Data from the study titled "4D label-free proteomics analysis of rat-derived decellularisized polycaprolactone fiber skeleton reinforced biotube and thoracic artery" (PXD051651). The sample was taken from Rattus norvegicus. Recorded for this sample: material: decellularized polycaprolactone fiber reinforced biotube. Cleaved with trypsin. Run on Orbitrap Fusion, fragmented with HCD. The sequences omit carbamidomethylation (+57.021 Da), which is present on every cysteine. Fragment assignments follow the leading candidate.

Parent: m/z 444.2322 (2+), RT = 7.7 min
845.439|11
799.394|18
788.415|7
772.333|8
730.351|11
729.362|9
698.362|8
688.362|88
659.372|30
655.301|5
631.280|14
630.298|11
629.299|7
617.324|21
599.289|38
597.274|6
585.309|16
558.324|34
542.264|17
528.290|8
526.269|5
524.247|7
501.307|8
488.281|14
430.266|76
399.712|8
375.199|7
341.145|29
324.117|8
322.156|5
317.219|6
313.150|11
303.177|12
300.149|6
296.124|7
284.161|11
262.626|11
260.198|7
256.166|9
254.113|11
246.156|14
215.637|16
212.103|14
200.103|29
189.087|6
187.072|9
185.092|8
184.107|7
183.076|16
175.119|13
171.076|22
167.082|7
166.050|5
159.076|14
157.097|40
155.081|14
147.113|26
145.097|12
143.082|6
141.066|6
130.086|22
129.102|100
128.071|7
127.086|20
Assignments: 175.12 = y(1); 183.08 = b(2)-NH3; 200.10 = b(2); 246.16 = y(2); 254.11 = b(3)-NH3; 375.20 = y(3); 399.71 = y(7)-H2O(2+); 488.28 = y(4); 617.32 = y(5); 688.36 = y(6); 799.39 = y(7)-NH3
Putative peptide: AQAELEAR
Estimated probability: 0.99
Elemental formula: C36H62N12O14
Calculated mass: 886.4508 Da
Error: -1.1 ppm
Bonds covered: 6 of 7
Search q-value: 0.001
Protein: Plectin (Plec, P30427)
Location: 1524-1531
Taxon: Rattus norvegicus